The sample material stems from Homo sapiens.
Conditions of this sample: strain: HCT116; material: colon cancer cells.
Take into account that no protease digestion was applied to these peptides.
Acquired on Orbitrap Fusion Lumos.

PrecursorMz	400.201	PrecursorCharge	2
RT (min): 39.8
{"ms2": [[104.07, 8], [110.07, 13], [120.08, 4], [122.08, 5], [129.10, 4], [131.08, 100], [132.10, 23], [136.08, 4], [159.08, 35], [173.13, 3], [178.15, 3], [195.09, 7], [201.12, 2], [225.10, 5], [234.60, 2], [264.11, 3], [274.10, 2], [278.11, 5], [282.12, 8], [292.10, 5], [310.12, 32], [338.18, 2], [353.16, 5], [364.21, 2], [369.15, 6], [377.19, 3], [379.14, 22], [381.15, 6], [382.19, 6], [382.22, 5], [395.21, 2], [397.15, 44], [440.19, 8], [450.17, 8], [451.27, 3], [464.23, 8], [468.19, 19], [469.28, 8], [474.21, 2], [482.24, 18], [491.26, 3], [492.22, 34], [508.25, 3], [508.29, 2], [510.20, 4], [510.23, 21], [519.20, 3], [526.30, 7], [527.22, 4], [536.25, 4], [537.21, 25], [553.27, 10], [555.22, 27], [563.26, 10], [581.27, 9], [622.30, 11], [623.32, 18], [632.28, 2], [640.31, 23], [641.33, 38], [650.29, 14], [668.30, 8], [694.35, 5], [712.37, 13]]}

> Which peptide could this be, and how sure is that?
* SADGHSIL 99%

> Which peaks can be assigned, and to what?
y1 132.10 | y4 469.28 | y5 526.30 | y6 641.33 | y7 712.37 | b2 159.08 | b3 274.10 | b5 468.19 | b5++ 234.60 | b6 555.22 | b6++ 278.11 | b7 668.30 | y4-H2O 451.27 | y5-H2O 508.29 | y6-H2O 623.32 | y7-H2O 694.35 | b5-H2O 450.17 | b6-H2O 537.21 | b7-H2O 650.29 | a2 131.08 | a5 440.19 | a6 527.22 | a7 640.31 | int(SI-CO) 173.13 | int(GH) 195.09 | int(SI) 201.12 | int(HS) 225.10 | int(GHS-H2O) 264.11 | int(GHS) 282.12 | int(DGH) 310.12 | int(HSI) 338.18 | int(ADGH) 381.15 | int(GHSI) 395.21 | int(DGHS) 397.15 | Imm-H 110.07